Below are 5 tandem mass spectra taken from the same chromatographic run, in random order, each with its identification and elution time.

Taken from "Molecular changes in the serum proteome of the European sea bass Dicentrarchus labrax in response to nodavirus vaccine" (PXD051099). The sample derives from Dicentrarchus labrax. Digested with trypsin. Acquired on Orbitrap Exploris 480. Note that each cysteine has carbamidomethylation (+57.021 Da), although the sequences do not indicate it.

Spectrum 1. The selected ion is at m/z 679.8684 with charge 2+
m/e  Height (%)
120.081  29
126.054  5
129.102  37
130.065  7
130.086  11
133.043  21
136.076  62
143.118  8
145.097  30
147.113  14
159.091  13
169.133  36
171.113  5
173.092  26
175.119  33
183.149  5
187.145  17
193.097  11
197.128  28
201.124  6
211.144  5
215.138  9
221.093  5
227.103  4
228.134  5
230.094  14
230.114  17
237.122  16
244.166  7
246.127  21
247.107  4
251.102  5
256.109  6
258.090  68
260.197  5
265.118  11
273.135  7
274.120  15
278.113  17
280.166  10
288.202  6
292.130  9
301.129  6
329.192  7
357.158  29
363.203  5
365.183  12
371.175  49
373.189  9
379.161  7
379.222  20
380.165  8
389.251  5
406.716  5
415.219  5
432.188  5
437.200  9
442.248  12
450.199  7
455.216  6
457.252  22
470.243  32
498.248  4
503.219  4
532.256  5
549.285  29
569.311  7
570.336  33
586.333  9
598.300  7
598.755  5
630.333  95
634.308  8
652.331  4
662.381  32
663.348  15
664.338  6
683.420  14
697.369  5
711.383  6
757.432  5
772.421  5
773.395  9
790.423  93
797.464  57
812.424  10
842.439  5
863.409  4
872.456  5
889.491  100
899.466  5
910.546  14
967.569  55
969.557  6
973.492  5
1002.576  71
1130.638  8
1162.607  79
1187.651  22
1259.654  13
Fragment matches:
y7 889.491
y10^2 630.333
y6 790.423
y9 1162.607
y8 1002.576
int. PCL 371.175
a2 169.133
y1 175.119
b4 470.243
b3 357.158
y4 549.285
b2 197.128
imm(C(cam)) 133.043
y10 1259.654
a4 442.248
y6-NH3 773.395
int. CLV 373.189
int. PCLVQ 598.300
b5 569.311
int. PCLVQI 711.383
y2 288.202
b6 697.369
y3 389.251
y4-NH3 532.256
Best match: VPCLVQICTLR
Probability: 0.99
Apparently also in the isolation window: TAGYGINILGAGPR (2+, m/z 680.37): b2 173.092, b3 230.114, y3 329.192, b5 450.199, y5 457.252, y6 570.336, y7 683.420, y8 797.464, y9 910.546, y10 967.569, y11 1130.638, y12 1187.651
Retention time: 67.0 min

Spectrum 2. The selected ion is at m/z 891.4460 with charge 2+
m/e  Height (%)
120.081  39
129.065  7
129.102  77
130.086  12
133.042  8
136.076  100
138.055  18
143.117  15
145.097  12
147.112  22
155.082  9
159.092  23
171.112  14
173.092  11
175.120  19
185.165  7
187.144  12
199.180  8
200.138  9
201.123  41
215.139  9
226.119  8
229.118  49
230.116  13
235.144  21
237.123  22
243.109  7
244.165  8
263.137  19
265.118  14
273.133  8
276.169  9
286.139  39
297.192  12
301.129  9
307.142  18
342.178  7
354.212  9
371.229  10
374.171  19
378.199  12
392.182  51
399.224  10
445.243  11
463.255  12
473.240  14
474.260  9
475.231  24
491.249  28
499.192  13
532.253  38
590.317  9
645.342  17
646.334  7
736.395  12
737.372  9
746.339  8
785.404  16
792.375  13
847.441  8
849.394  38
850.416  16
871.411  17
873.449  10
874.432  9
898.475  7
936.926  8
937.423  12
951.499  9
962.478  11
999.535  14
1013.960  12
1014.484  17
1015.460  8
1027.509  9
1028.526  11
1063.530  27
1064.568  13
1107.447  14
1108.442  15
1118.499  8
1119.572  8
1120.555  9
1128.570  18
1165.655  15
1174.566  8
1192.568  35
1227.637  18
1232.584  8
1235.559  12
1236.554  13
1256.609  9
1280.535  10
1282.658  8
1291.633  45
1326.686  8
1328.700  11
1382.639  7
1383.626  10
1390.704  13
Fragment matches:
imm(Y) 136.076
b3 392.182
b2 229.118
y12 1291.633
a2 201.123
y5 532.253
y8 849.394
y11 1192.568
b4 491.249
y10 1063.530
y4 475.231
b3-H2O 374.171
y12-CH4SO 1227.637
y11-CH4SO 1128.570
y2 307.142
y6 645.342
b4-H2O 473.240
y13 1390.704
y7 792.375
int. PAK 297.192
a4 463.255
y9 962.478
int. GPAK 354.212
b5 590.317
imm(C(cam)) 133.042
y11-H2O 1174.566
int. GPA 226.119
y9-CH4SO 898.475
Best match: EVYVVETLGM[Oxidation]IGPAKC
Probability: 0.99
Retention time: 77.4 min

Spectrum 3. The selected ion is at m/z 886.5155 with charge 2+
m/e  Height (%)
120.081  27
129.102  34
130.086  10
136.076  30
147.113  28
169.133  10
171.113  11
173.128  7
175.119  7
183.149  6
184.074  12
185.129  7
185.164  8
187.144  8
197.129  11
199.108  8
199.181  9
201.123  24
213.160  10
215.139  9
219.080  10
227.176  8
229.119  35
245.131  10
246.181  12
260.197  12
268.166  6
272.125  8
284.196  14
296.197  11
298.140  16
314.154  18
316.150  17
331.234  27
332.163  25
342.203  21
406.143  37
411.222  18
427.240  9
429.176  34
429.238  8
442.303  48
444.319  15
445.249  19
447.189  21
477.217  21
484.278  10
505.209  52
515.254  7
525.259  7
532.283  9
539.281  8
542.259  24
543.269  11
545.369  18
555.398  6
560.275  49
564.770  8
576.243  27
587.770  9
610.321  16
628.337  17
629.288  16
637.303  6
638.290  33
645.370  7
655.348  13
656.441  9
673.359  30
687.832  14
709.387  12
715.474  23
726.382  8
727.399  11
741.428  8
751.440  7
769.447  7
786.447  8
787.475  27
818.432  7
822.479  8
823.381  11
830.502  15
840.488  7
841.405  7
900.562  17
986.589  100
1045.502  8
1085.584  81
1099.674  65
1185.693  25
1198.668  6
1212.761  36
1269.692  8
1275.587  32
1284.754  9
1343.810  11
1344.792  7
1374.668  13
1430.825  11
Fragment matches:
y10 986.589
y11 1099.674
b5 560.275
y12 1212.761
b2 229.119
y1-H2O 129.102
b6 673.359
y1 147.113
y3 331.234
int. LSM 332.163
b5-H2O 542.259
a2 201.123
y7 715.474
int. DLSM 447.189
b3 342.203
int. LSML 445.249
y5 545.369
int. LSM-H2O 314.154
b4-H2O 411.222
int. DLS 316.150
int. DLS-H2O 298.140
y4 444.319
y8 830.502
b6-H2O 655.348
y2 260.197
y14 1430.825
y13 1343.810
y1-NH3 130.086
a5 532.283
b4 429.238
int. VGD 272.125
b7 786.447
Best match: IDLSMLIVGDGLTIAIK
Probability: 0.99
Apparently also in the isolation window: TPEEIRDGFTEVVGDLLMTLPVVK (3+, m/z 886.81): b2 199.108, y2 246.181, y4 442.303, b6 726.382, y7 787.475, b7 841.405, y8 900.562, b9 1045.502, y11 1185.693, b11 1275.587, y12 1284.754
Retention time: 99.5 min

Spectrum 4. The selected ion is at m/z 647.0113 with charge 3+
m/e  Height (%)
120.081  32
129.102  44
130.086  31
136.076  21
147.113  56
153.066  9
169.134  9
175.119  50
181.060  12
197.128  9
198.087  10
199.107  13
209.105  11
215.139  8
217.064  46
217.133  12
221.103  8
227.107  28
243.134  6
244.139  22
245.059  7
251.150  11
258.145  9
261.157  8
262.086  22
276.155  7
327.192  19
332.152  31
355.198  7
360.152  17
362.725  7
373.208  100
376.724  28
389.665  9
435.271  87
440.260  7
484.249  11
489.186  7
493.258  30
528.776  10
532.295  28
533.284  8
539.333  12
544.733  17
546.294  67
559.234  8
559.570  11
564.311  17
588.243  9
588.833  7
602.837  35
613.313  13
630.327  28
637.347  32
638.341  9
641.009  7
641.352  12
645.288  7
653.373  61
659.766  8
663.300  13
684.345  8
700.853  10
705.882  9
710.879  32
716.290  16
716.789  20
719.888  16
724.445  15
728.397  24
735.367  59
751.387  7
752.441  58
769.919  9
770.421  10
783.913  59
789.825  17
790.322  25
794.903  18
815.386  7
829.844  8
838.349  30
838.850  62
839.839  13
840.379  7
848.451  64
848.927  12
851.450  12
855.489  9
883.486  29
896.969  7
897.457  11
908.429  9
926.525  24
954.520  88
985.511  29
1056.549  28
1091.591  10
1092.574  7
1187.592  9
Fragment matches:
y3 373.208
b9 954.520
b10^2 546.294
y7 848.451
b6 653.373
b14^2 783.913
y6 735.367
b7 752.441
y1 147.113
y1-H2O 129.102
b11^2 602.837
b12-H2O^2 637.347
imm(F) 120.081
b13-H2O^2 710.879
y1-NH3 130.086
y8^2 493.258
y8 985.511
b8 883.486
y9 1056.549
y5-H2O 630.327
b7^2 376.724
a9 926.525
b2 244.139
b6^2 327.192
b13^2 719.888
a7 724.445
b5 539.333
int. HL 251.150
int. AH 209.105
y9^2 528.776
y12^2 700.853
b10 1091.591
a8 855.489
y2-H2O 258.145
int. PV 197.128
y10 1187.592
int. PV-CO 169.134
y3-H2O 355.198
precursor-H2O^3 641.009
b4 440.260
y2 276.155
b16^2 896.969
Best match: SRPVVNVMAHLSFQPEK
Probability: 0.99
Retention time: 51.9 min

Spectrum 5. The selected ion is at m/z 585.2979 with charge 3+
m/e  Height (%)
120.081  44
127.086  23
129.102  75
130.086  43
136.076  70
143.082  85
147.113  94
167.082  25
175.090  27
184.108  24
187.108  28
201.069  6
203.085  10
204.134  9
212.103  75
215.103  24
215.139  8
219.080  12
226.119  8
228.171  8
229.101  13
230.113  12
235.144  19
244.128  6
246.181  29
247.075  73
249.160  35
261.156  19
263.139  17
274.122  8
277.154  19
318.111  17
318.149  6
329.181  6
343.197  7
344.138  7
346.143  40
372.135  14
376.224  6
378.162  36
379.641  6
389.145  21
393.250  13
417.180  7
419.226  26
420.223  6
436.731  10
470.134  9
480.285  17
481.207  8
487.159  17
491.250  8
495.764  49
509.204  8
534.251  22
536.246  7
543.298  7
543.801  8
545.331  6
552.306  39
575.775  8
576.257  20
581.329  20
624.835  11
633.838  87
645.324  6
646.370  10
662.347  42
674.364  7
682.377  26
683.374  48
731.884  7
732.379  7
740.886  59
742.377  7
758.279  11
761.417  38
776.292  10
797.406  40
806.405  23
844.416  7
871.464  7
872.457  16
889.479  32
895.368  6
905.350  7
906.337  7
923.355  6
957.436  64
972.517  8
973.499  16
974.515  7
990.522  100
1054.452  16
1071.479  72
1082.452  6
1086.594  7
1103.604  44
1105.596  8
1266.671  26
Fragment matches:
y9 990.522
y1 147.113
y11^2 633.838
b2 143.082
y1-H2O 129.102
int. TQ-H2O 212.103
int. MD 247.075
imm(Y) 136.076
y13^2 740.886
y9^2 495.764
y12^2 683.374
y10 1103.604
y1-NH3 130.086
y6 662.347
int. MDV 346.143
y14-H2O^2 797.406
y10^2 552.306
y7 761.417
int. YL-CO 249.160
y8 889.479
int. DV-CO 187.108
int. AM-CO 175.090
y4 419.226
y11 1266.671
int. DV 215.103
y14^2 806.405
y5 534.251
b4 389.145
int. VY-CO 235.144
y2 261.156
int. YL 277.154
int. VY 263.139
int. AMD 318.111
y9-NH3 973.499
int. MD-CO 219.080
int. TQ 230.113
y11-H2O^2 624.835
int. AM 203.085
y8-NH3^2 436.731
int. MDVY 509.204
y9-H2O 972.517
y10-H2O^2+i 543.801
int. VK 228.171
int. DVYL 491.250
int. LT 215.139
b3 274.122
int. AMDV 417.180
y12-H2O^2 674.364
y8-H2O 871.464
y13-NH3^2 732.379
y13-H2O^2 731.884
int. LTQ 343.197
y10-H2O^2 543.298
y2-NH3 244.128
int. TQV 329.181
int. VYL 376.224
y6-NH3 645.324
Best match: AAMDVYLTQVKDSANK
Probability: 0.99
Retention time: 51.5 min